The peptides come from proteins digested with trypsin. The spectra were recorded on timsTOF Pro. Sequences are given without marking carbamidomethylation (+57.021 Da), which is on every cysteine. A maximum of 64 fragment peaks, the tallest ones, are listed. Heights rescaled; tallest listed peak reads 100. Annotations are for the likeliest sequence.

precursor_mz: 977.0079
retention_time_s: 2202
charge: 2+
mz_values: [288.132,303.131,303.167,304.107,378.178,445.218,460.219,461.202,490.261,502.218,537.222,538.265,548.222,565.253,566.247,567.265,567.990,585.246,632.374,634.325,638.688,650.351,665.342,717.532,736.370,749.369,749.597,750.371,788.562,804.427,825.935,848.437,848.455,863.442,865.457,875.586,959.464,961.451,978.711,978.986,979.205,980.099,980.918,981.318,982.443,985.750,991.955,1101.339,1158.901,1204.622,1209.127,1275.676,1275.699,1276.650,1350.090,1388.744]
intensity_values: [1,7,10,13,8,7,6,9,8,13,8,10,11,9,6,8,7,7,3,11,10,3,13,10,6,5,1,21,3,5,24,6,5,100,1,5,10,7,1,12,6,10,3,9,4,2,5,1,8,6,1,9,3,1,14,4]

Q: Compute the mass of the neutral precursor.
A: 1952.001 Da, where the mass equals 2 times (m/z − 1.00728).

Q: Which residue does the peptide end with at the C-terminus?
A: Arginine [R].

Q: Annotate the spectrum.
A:
ion	m/z
y5	665.342
y7 +PT	863.442
y10 +VEI	1204.622
y11 +A	1275.676
y12 +I	1388.744
b3 +STN	303.131
b5 +YV	565.253
b7 +IA	749.369
b8 +V	848.455
b15 2+	825.935
b5-NH3	548.222
b9-H2O	959.464
internal NYVI	490.261

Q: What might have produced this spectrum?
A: STNYVIAVEIPTHQPQR
Confidence: high, 99%
Other contenders: n/a

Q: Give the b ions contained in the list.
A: b3, b5, b7, b8 and b15.

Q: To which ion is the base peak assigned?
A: m/z 863.442 is y7: the last 7 residues (PTHQPQR), charge 1+.

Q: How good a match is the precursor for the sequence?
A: m/z calculated: 977.0131. Resulting error: -5.3 ppm.

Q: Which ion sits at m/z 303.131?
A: Peak at m/z 303.131, assigned b3: the first 3 residues (STN), charge 1+.